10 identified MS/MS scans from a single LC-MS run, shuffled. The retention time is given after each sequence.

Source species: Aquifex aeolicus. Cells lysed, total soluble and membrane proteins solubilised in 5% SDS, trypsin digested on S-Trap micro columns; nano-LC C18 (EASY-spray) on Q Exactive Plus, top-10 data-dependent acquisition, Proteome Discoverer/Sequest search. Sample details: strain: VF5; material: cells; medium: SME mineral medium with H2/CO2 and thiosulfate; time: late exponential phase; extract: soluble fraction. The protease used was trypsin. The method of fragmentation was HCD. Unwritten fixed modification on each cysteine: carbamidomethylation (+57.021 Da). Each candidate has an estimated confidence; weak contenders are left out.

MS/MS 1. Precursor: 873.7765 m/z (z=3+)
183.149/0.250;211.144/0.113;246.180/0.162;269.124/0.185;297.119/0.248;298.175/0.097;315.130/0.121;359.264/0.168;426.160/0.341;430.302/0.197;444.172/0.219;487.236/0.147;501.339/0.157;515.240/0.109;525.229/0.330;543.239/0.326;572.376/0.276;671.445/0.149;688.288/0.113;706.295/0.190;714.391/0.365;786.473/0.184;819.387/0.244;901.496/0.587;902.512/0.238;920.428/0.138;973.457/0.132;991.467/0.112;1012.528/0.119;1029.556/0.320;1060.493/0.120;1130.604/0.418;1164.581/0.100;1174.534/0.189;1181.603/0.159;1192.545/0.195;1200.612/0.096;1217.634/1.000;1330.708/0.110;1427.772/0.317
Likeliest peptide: EGGAEVYLTASNPLSTQDDVAAALVK
Match confidence: almost certain
Also possible: nothing close
Ion assignments:
183.149/0.250 = internal-PL-CO;211.144/0.113 = internal-PL;246.180/0.162 = y2+;269.124/0.185 = none;297.119/0.248 = b4-H2O+;298.175/0.097 = internal-PLS;315.130/0.121 = b4+;359.264/0.168 = y3+;426.160/0.341 = b5-H2O+;430.302/0.197 = y4+;444.172/0.219 = b5+;487.236/0.147 = none;501.339/0.157 = y5+;515.240/0.109 = none;525.229/0.330 = b6-H2O+;543.239/0.326 = b6+;572.376/0.276 = y6+;671.445/0.149 = y7+;688.288/0.113 = b7-H2O+;706.295/0.190 = none;714.391/0.365 = y14++;786.473/0.184 = y8+;819.387/0.244 = b8+;901.496/0.587 = y9+;902.512/0.238 = none;920.428/0.138 = b9+;973.457/0.132 = b10-H2O+;991.467/0.112 = b10+;1012.528/0.119 = y10-NH3+;1029.556/0.320 = y10+;1060.493/0.120 = b11-H2O+;1130.604/0.418 = y11+;1164.581/0.100 = none;1174.534/0.189 = b12-H2O+;1181.603/0.159 = none;1192.545/0.195 = b12+;1200.612/0.096 = y12-NH3+;1217.634/1.000 = y12+;1330.708/0.110 = y13+;1427.772/0.317 = y14+
tR = 134.4 min

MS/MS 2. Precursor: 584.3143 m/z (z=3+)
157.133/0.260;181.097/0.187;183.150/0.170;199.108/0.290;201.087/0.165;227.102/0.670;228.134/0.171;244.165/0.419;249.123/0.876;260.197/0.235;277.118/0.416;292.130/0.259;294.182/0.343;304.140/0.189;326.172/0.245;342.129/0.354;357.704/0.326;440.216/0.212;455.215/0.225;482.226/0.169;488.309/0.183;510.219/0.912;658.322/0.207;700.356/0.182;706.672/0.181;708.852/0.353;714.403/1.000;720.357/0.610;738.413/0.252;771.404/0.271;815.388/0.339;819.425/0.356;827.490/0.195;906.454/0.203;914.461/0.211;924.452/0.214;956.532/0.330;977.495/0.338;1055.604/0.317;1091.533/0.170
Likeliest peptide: FEYQKVELPEDILK
Match confidence: almost certain
Also possible: nothing close
Ion assignments:
157.133/0.260 = none;181.097/0.187 = none;183.150/0.170 = none;199.108/0.290 = none;201.087/0.165 = none;227.102/0.670 = none;228.134/0.171 = none;244.165/0.419 = none;249.123/0.876 = a2+;260.197/0.235 = y2+;277.118/0.416 = b2+;292.130/0.259 = none;294.182/0.343 = none;304.140/0.189 = none;326.172/0.245 = none;342.129/0.354 = internal-PED;357.704/0.326 = y6++;440.216/0.212 = none;455.215/0.225 = internal-LPED;482.226/0.169 = none;488.309/0.183 = y4+;510.219/0.912 = none;658.322/0.207 = none;700.356/0.182 = none;706.672/0.181 = none;708.852/0.353 = none;714.403/1.000 = y6+;720.357/0.610 = none;738.413/0.252 = none;771.404/0.271 = none;815.388/0.339 = none;819.425/0.356 = none;827.490/0.195 = y7+;906.454/0.203 = none;914.461/0.211 = none;924.452/0.214 = b7+;956.532/0.330 = y8+;977.495/0.338 = none;1055.604/0.317 = y9+;1091.533/0.170 = none
tR = 123.4 min

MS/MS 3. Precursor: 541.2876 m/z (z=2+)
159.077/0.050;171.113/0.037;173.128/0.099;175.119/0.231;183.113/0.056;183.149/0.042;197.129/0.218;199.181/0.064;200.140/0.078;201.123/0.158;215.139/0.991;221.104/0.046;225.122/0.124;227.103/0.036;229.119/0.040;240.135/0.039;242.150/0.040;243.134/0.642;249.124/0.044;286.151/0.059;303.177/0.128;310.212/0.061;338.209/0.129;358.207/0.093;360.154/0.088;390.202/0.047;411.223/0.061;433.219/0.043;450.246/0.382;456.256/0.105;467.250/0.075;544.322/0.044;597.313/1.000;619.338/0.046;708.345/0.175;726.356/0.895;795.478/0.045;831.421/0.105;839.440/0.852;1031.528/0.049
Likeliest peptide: ELLEFFQR
Match confidence: almost certain
Also possible: nothing close
Ion assignments:
159.077/0.050 = none;171.113/0.037 = none;173.128/0.099 = none;175.119/0.231 = y1+;183.113/0.056 = none;183.149/0.042 = none;197.129/0.218 = none;199.181/0.064 = none;200.140/0.078 = none;201.123/0.158 = none;215.139/0.991 = a2+;221.104/0.046 = none;225.122/0.124 = b2-H2O+;227.103/0.036 = none;229.119/0.040 = none;240.135/0.039 = none;242.150/0.040 = none;243.134/0.642 = b2+;249.124/0.044 = none;286.151/0.059 = y2-NH3+;303.177/0.128 = y2+;310.212/0.061 = none;338.209/0.129 = b3-H2O+;358.207/0.093 = none;360.154/0.088 = none;390.202/0.047 = internal-LEF;411.223/0.061 = none;433.219/0.043 = y3-NH3+;450.246/0.382 = y3+;456.256/0.105 = none;467.250/0.075 = b4-H2O+;544.322/0.044 = none;597.313/1.000 = y4+;619.338/0.046 = none;708.345/0.175 = y5-H2O+;726.356/0.895 = y5+;795.478/0.045 = none;831.421/0.105 = none;839.440/0.852 = y6+;1031.528/0.049 = none
tR = 124.8 min

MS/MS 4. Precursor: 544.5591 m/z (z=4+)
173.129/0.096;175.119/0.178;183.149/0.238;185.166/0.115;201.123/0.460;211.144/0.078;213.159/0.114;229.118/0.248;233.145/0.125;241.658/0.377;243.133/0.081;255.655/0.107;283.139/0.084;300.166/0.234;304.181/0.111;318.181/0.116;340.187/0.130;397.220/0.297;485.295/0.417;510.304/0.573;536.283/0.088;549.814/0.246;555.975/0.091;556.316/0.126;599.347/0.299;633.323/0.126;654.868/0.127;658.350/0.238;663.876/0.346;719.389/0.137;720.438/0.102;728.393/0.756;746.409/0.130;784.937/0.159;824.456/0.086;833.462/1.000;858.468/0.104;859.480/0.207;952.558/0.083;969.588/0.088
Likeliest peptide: KGNPIPIEEVEPVESILRR
Match confidence: almost certain
Also possible: nothing close
Ion assignments:
173.129/0.096 = internal-SI-CO;175.119/0.178 = y1+;183.149/0.238 = internal-PI-CO;185.166/0.115 = none;201.123/0.460 = internal-SI;211.144/0.078 = internal-PI;213.159/0.114 = none;229.118/0.248 = internal-EV;233.145/0.125 = none;241.658/0.377 = none;243.133/0.081 = internal-IE;255.655/0.107 = b5++;283.139/0.084 = b3-NH3+;300.166/0.234 = b3+;304.181/0.111 = b6++;318.181/0.116 = none;340.187/0.130 = internal-PIE;397.220/0.297 = b4+;485.295/0.417 = y8++;510.304/0.573 = b5+;536.283/0.088 = none;549.814/0.246 = y9++;555.975/0.091 = y14+++;556.316/0.126 = none;599.347/0.299 = y10++;633.323/0.126 = none;654.868/0.127 = y11-H2O++;658.350/0.238 = none;663.876/0.346 = y11++;719.389/0.137 = y12-H2O++;720.438/0.102 = b7+;728.393/0.756 = y12++;746.409/0.130 = none;784.937/0.159 = y13++;824.456/0.086 = y14-H2O++;833.462/1.000 = y14++;858.468/0.104 = none;859.480/0.207 = none;952.558/0.083 = y8-NH3+;969.588/0.088 = y8+
tR = 120.5 min

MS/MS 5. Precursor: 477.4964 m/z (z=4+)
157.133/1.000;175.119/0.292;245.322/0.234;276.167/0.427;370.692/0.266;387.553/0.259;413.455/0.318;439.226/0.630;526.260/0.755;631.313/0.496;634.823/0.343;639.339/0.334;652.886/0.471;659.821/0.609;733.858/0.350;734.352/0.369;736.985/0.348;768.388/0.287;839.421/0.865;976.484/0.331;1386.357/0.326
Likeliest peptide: AIKEFGGEVHAEISYTR
Match confidence: almost certain
Also possible: nothing close
Ion assignments:
157.133/1.000 = a2+;175.119/0.292 = y1+;245.322/0.234 = none;276.167/0.427 = y2+;370.692/0.266 = none;387.553/0.259 = none;413.455/0.318 = none;439.226/0.630 = y3+;526.260/0.755 = y4+;631.313/0.496 = y11++;634.823/0.343 = b12++;639.339/0.334 = y5+;652.886/0.471 = none;659.821/0.609 = y12++;733.858/0.350 = none;734.352/0.369 = none;736.985/0.348 = none;768.388/0.287 = y6+;839.421/0.865 = y7+;976.484/0.331 = y8+;1386.357/0.326 = none
tR = 140.4 min

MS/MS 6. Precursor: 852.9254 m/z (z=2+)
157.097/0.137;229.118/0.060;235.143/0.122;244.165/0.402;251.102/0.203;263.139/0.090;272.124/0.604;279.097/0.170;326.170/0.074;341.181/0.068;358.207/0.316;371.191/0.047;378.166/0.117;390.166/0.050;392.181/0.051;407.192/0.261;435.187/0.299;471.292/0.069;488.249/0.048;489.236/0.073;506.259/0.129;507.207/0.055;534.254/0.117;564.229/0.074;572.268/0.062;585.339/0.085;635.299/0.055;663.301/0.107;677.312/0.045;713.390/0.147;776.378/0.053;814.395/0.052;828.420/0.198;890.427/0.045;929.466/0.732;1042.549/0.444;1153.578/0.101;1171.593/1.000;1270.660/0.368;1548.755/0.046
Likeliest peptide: GVDYVEITDQNLNPK
Match confidence: almost certain
Also possible: nothing close
Ion assignments:
157.097/0.137 = b2+;229.118/0.060 = internal-VE;235.143/0.122 = internal-YV-CO;244.165/0.402 = y2+;251.102/0.203 = internal-DY-CO;263.139/0.090 = internal-YV;272.124/0.604 = b3+;279.097/0.170 = internal-DY;326.170/0.074 = none;341.181/0.068 = y3-NH3+;358.207/0.316 = y3+;371.191/0.047 = none;378.166/0.117 = internal-VDY;390.166/0.050 = none;392.181/0.051 = internal-YVE;407.192/0.261 = a4+;435.187/0.299 = b4+;471.292/0.069 = y4+;488.249/0.048 = none;489.236/0.073 = none;506.259/0.129 = a5+;507.207/0.055 = internal-DYVE;534.254/0.117 = b5+;564.229/0.074 = none;572.268/0.062 = none;585.339/0.085 = y5+;635.299/0.055 = a6+;663.301/0.107 = b6+;677.312/0.045 = none;713.390/0.147 = y6+;776.378/0.053 = b7+;814.395/0.052 = none;828.420/0.198 = y7+;890.427/0.045 = none;929.466/0.732 = y8+;1042.549/0.444 = y9+;1153.578/0.101 = y10-H2O+;1171.593/1.000 = y10+;1270.660/0.368 = y11+;1548.755/0.046 = y13+
tR = 104.0 min

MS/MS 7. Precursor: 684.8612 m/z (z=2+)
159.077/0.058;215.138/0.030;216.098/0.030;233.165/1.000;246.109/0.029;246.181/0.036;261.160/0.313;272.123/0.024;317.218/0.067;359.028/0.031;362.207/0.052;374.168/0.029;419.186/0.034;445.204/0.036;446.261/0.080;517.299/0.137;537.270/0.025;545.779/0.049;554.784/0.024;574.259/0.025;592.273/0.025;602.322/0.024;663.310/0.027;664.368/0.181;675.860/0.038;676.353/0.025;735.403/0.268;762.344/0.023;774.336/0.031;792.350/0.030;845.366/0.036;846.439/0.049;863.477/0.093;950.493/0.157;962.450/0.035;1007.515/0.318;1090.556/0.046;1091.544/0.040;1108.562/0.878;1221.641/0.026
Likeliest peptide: FITGSQAFAEAVK
Match confidence: almost certain
Also possible: nothing close
Ion assignments:
159.077/0.058 = internal-TG;215.138/0.030 = internal-IT;216.098/0.030 = internal-SQ;233.165/1.000 = a2+;246.109/0.029 = internal-TGS;246.181/0.036 = y2+;261.160/0.313 = b2+;272.123/0.024 = internal-AEA;317.218/0.067 = y3+;359.028/0.031 = none;362.207/0.052 = b3+;374.168/0.029 = internal-TGSQ;419.186/0.034 = none;445.204/0.036 = none;446.261/0.080 = y4+;517.299/0.137 = y5+;537.270/0.025 = none;545.779/0.049 = y11-H2O++;554.784/0.024 = y11++;574.259/0.025 = none;592.273/0.025 = none;602.322/0.024 = y12-H2O++;663.310/0.027 = none;664.368/0.181 = y6+;675.860/0.038 = precursor-H2O++;676.353/0.025 = precursor-NH3++;735.403/0.268 = y7+;762.344/0.023 = none;774.336/0.031 = none;792.350/0.030 = none;845.366/0.036 = none;846.439/0.049 = y8-NH3+;863.477/0.093 = none;950.493/0.157 = y9+;962.450/0.035 = none;1007.515/0.318 = y10+;1090.556/0.046 = y11-H2O+;1091.544/0.040 = y11-NH3+;1108.562/0.878 = y11+;1221.641/0.026 = y12+
tR = 100.2 min

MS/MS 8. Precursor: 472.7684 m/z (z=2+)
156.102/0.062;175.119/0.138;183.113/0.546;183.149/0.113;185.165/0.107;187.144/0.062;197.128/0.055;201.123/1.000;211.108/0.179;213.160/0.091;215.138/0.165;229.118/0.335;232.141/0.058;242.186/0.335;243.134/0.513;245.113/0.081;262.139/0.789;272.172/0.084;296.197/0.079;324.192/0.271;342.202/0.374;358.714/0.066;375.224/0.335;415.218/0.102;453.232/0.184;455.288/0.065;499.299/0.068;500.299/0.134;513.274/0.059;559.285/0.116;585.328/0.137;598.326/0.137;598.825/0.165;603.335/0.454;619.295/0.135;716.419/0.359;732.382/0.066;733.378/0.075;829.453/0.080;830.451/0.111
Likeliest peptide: EVLEVLKD
Match confidence: highly likely
Also possible: nothing close
Ion assignments:
156.102/0.062 = none;175.119/0.138 = none;183.113/0.546 = none;183.149/0.113 = none;185.165/0.107 = internal-VL-CO;187.144/0.062 = none;197.128/0.055 = none;201.123/1.000 = a2+;211.108/0.179 = b2-H2O+;213.160/0.091 = internal-VL;215.138/0.165 = internal-LE-CO;229.118/0.335 = b2+;232.141/0.058 = none;242.186/0.335 = internal-LK;243.134/0.513 = internal-LE;245.113/0.081 = y2-NH3+;262.139/0.789 = y2+;272.172/0.084 = none;296.197/0.079 = none;324.192/0.271 = b3-H2O+;342.202/0.374 = b3+;358.714/0.066 = y6++;375.224/0.335 = y3+;415.218/0.102 = none;453.232/0.184 = b4-H2O+;455.288/0.065 = internal-LEVL;499.299/0.068 = none;500.299/0.134 = none;513.274/0.059 = none;559.285/0.116 = none;585.328/0.137 = y5-H2O+;598.326/0.137 = none;598.825/0.165 = none;603.335/0.454 = y5+;619.295/0.135 = none;716.419/0.359 = y6+;732.382/0.066 = none;733.378/0.075 = none;829.453/0.080 = none;830.451/0.111 = none
tR = 77.8 min

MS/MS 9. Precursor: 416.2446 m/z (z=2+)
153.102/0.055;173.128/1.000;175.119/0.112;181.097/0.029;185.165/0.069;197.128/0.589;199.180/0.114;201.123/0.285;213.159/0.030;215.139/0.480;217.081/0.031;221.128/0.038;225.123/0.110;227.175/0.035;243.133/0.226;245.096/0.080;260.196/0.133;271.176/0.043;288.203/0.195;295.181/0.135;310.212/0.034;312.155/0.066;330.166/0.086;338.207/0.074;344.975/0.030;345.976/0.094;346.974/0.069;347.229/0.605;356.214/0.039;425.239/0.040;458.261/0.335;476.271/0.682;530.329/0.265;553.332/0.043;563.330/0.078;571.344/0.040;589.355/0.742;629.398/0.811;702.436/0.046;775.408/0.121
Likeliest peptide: ELLESLK
Match confidence: almost certain
Also possible: nothing close
Ion assignments:
153.102/0.055 = none;173.128/1.000 = internal-SL-CO;175.119/0.112 = none;181.097/0.029 = none;185.165/0.069 = none;197.128/0.589 = none;199.180/0.114 = internal-LL-CO;201.123/0.285 = internal-SL;213.159/0.030 = none;215.139/0.480 = a2+;217.081/0.031 = internal-ES;221.128/0.038 = none;225.123/0.110 = b2-H2O+;227.175/0.035 = internal-LL;243.133/0.226 = b2+;245.096/0.080 = none;260.196/0.133 = y2+;271.176/0.043 = none;288.203/0.195 = none;295.181/0.135 = y5++;310.212/0.034 = none;312.155/0.066 = internal-LES-H2O;330.166/0.086 = internal-LES;338.207/0.074 = b3-H2O+;344.975/0.030 = none;345.976/0.094 = none;346.974/0.069 = none;347.229/0.605 = y3+;356.214/0.039 = b3+;425.239/0.040 = none;458.261/0.335 = y4-H2O+;476.271/0.682 = y4+;530.329/0.265 = none;553.332/0.043 = none;563.330/0.078 = none;571.344/0.040 = y5-H2O+;589.355/0.742 = y5+;629.398/0.811 = none;702.436/0.046 = y6+;775.408/0.121 = none
tR = 67.5 min

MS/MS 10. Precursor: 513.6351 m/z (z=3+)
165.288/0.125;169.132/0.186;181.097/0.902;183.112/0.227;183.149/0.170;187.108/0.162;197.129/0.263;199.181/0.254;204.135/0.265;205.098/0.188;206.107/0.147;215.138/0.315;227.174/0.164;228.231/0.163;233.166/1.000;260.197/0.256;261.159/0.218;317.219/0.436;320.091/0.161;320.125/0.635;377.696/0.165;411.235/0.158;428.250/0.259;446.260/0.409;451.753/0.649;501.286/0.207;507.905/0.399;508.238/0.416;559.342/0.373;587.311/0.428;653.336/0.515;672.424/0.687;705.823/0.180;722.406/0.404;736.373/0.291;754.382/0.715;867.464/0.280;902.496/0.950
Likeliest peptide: GRLGPGDTILIELGK
Match confidence: almost certain
Also possible: nothing close
Ion assignments:
165.288/0.125 = none;169.132/0.186 = none;181.097/0.902 = none;183.112/0.227 = none;183.149/0.170 = none;187.108/0.162 = y2-NH3+;197.129/0.263 = none;199.181/0.254 = none;204.135/0.265 = y2+;205.098/0.188 = none;206.107/0.147 = none;215.138/0.315 = none;227.174/0.164 = none;228.231/0.163 = none;233.166/1.000 = none;260.197/0.256 = none;261.159/0.218 = none;317.219/0.436 = y3+;320.091/0.161 = none;320.125/0.635 = none;377.696/0.165 = b8++;411.235/0.158 = none;428.250/0.259 = y4-H2O+;446.260/0.409 = y4+;451.753/0.649 = none;501.286/0.207 = none;507.905/0.399 = none;508.238/0.416 = none;559.342/0.373 = y5+;587.311/0.428 = none;653.336/0.515 = b7+;672.424/0.687 = y6+;705.823/0.180 = none;722.406/0.404 = none;736.373/0.291 = b8-H2O+;754.382/0.715 = b8+;867.464/0.280 = b9+;902.496/0.950 = none
tR = 114.2 min